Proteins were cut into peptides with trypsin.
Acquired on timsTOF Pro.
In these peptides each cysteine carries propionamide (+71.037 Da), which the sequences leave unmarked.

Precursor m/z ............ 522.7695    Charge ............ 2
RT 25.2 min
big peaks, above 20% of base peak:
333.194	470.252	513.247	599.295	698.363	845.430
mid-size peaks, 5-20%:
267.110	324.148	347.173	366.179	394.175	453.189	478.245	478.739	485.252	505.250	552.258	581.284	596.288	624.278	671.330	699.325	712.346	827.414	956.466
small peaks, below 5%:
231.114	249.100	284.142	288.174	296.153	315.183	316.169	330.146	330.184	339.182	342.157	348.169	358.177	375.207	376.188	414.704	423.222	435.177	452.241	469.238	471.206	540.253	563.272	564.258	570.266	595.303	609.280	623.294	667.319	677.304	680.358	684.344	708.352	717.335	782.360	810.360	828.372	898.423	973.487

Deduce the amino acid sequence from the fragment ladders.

For the precursor at m/z 522.7695 in charge state 2+, the neutral mass is 1043.524 Da.

y series, C-terminal end first, starting from the mass of water plus a proton (19.018):
y2 333.194: +314.176 = possibly K + W
y3 470.252: +137.058 = H
y4 599.295: +129.043 = E
y5 698.363: +99.068 = V
y6 845.430: +147.067 = F
y7 973.487: +128.057 = Q
How far from the last y ion to MH+? 71.04 = A

Series: b; read from: N-terminus; start: a proton (1.007):
b(n) 347.173: +346.166 = an unread stretch
b(n) 712.346: +365.173 = an unread stretch
b(n) 898.423: +186.077 = W
Remaining mass between the last b ion and MH+ - H2O: 128.10 = K

Result: AQFVEHWK, 1043.519 Da (calculated).

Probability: 99%
Fragment assignments:
845.43	y6
698.36	y5
599.30	y4
470.25	y3
513.25	FVEH internal
333.19	y2
478.74	y7-NH3²⁺
366.18	VEH internal
324.15	HW internal
956.47	y7-NH3
581.28	y4-H2O
478.25	y7-H2O²⁺
453.19	EHW internal
267.11	EH internal
347.17	b3
552.26	VEHW internal
712.35	b6
827.41	y6-H2O
296.15	HW-CO internal
316.17	y2-NH3
452.24	y3-H2O
348.17	VEH-H2O internal
423.22	y6²⁺
684.34	a6
358.18	FVE-H2O internal
249.10	EH-H2O internal
973.49	y7
414.70	y6-NH3²⁺
315.18	y2-H2O
680.36	y5-H2O
330.15	b3-NH3
376.19	FVE internal
435.18	EHW-H2O internal
898.42	b7